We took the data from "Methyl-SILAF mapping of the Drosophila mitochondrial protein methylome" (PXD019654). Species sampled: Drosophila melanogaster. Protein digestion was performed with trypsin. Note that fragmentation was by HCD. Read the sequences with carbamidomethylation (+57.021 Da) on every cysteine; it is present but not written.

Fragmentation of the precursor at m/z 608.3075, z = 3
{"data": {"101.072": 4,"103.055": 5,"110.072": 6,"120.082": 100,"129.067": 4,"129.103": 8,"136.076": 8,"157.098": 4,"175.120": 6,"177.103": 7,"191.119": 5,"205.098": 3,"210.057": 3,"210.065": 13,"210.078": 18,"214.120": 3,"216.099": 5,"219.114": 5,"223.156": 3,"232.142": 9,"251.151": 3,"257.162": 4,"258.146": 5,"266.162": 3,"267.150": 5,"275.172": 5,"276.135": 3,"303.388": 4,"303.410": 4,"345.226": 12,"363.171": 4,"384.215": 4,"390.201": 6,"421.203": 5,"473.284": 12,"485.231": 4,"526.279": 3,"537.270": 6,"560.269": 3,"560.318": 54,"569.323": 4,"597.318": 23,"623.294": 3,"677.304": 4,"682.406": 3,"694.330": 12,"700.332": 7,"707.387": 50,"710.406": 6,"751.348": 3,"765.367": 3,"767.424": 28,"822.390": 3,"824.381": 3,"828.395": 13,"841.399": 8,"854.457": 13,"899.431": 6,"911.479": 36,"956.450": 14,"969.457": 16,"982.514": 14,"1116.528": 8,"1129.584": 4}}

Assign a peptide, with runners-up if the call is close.
KHNNEAFAGFFSQIGR
Probability correct: 99%

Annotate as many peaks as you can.
120.082 → F immonium
560.318 → y5
707.387 → y6
911.479 → y8
969.457 → b9
982.514 → y9
854.457 → y7
345.226 → y3
694.330 → b6
473.284 → y4
232.142 → y2
841.399 → b7
1116.528 → b10
177.103 → internal GF-28
175.120 → y1
110.072 → H immonium
191.119 → internal AF-28
219.114 → internal AF
216.099 → internal SQ
421.203 → b7^2
677.304 → b6-17
1129.584 → y10
129.067 → internal AG
363.171 → internal FSQ
485.231 → b9^2
101.072 → Q immonium
205.098 → internal GF
266.162 → b2
623.294 → b5
276.135 → internal FAG

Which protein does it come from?
Protein NipSnap (Nipsnap, Q9VXK0), residues 201 to 216.

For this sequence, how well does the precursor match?
The deviation from the calculated m/z of 608.3043 is +5.3 ppm.

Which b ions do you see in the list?
b2, b5, b6, b7, b9 and b10.

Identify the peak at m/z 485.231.
m/z 485.231 represents b9^2, namely the first 9 residues (KHNNEAFAG), charge 2+.